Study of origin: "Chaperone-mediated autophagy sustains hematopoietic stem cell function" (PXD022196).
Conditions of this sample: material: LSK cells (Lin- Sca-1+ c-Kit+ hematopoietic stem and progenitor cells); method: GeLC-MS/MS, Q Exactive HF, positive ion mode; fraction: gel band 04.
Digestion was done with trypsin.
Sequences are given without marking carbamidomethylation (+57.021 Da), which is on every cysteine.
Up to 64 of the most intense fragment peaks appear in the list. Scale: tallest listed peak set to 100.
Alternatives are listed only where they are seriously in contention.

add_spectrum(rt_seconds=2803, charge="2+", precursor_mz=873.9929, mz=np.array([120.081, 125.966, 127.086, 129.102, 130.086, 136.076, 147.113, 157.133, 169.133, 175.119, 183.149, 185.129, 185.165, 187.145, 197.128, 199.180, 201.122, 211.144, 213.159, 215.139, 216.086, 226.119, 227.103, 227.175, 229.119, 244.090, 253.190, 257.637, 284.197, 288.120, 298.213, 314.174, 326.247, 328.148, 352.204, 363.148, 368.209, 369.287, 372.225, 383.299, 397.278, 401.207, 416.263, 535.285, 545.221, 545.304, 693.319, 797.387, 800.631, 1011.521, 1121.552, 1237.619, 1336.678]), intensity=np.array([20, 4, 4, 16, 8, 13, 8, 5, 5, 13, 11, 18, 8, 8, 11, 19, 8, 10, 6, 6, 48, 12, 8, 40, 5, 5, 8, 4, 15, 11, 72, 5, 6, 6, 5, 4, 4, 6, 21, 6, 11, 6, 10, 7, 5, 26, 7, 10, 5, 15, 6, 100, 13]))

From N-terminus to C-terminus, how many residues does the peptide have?
Peptide length = 15 residues.

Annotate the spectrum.
175.119 (y1 +R); 416.263 (y3 +LQ); 545.304 (y4 +E); 797.387 (y6 +HD); 1011.521 (y8 +TI); 1237.619 (y10 +PE); 1336.678 (y11 +V); 227.175 (b2 +IL); 298.213 (b3 +A); 199.180 (a2); 157.133 (int. LA-CO); 169.133 (int. VP-CO); 185.129 (int. LA); 185.165 (int. LV-CO); 187.145 (int. TI-CO); 197.128 (int. VP); 213.159 (int. LV); 215.139 (int. TI); 227.103 (int. PE); 284.197 (int. ALV); 328.148 (int. PET); 397.278 (int. LALV); 693.319 (int. PETIHD)

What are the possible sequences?
1) ILALVPETIHDELQR [99%]

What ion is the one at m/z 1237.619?
m/z 1237.619 is labelled y10, which refers to the last 10 residues (PETIHDELQR), charge 1+.

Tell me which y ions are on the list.
y1, y3, y4, y6, y8, y10 and y11.

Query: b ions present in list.
b2 and b3.

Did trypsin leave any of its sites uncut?
Zero missed sites.